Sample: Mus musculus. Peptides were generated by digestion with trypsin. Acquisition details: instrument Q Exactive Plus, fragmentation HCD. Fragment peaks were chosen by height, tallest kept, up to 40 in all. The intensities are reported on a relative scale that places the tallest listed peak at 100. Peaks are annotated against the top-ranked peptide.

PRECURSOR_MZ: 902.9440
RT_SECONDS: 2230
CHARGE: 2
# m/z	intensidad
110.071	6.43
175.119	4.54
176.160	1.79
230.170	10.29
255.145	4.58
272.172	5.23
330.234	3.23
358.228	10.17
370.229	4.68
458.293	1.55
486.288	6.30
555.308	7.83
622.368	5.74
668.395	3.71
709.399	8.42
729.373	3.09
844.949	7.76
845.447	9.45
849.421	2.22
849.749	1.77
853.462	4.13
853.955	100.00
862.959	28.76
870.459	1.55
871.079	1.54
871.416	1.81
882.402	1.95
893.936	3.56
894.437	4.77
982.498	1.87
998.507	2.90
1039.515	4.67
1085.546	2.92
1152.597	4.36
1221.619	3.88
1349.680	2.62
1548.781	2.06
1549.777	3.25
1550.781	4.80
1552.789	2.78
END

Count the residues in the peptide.
The peptide is 15 residues long.

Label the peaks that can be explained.
175.119: y1+ +R, 272.172: y2+ +P, 622.368: y6+, 709.399: y7+ +S, 982.498: y10+ +GSE, 1039.515: y11+ +G, 1152.597: y12+ +L, 358.228: b1+ +(+229.16)-Q, 486.288: b2+ +Q, 255.145: y2-NH3+, 1221.619: y13-H3PO4+, 1349.680: y14-H3PO4+, 555.308: b3-H3PO4+, 668.395: b4-H3PO4+, 998.507: b8-H3PO4+, 1085.546: b9-H3PO4+, 330.234: a1+, 458.293: a2+, 853.955: precursor-H3PO4++, 893.936: precursor-H2O++, 894.437: precursor-NH3++, 230.170: whole tag

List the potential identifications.
- (+229.16)-QQS(+79.97)LGGSESPGPVPR, probability 99%

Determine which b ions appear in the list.
b1 and b2.

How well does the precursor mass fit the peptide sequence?
m/z (calc) = 902.9432; error = +0.8 ppm.